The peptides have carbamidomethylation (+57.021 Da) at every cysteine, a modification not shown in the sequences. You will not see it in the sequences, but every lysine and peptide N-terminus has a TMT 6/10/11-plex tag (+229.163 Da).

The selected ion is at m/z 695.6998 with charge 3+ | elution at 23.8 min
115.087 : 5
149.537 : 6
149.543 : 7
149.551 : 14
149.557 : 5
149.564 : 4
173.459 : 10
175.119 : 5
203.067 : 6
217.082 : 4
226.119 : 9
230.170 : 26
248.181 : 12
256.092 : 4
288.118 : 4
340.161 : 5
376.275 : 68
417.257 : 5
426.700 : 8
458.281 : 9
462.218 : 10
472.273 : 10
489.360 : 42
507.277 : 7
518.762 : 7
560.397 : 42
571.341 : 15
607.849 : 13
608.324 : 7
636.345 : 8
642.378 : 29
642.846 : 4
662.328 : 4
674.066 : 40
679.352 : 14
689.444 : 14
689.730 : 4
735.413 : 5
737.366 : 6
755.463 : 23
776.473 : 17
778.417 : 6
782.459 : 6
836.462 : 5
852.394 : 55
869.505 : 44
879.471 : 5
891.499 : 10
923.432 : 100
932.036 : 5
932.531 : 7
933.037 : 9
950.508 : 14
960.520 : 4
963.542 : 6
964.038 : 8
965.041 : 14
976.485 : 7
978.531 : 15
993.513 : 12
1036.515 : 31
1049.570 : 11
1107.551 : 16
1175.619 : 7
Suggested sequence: NYTEDAIASDSEAIK
Est. probability: 0.99
Modifications: only the fixed ones
Chemical formula: C84[13C]8H147N19[15N]2O33
Error: +4.6 ppm
Explained intensity: 52%
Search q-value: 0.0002
Taxon: Homo sapiens
Precursor neutral mass: 2084.078 Da
Order not shown by the fragments: N1-Y2
Ions assigned: 923.432 [b6]; 376.275 [y1]; 852.394 [b5]; 560.397 [y3]; 489.360 [y2]; 1036.515 [b7]; 230.170 [whole tag]; 776.473 [y5]; 1107.551 [b8]; 978.531 [y7]; 689.444 [y4]; 1049.570 [y8]; 891.499 [y6]; 608.324 [b3]; 507.277 [b2]; 737.366 [b4]; 203.067 [int(SD)]; 217.082 [int(SE)]; 960.520 [y7-18]; 288.118 [int(SEA)]

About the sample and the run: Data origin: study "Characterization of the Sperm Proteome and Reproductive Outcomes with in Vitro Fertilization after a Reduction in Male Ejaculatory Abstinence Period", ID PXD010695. Taxonomy: Homo sapiens. Sample conditions: material: sperm from semen; clinical group: normal. The protein sample was treated with trypsin for digestion. Spectra were acquired by HCD fragmentation; the instrument was Orbitrap Fusion.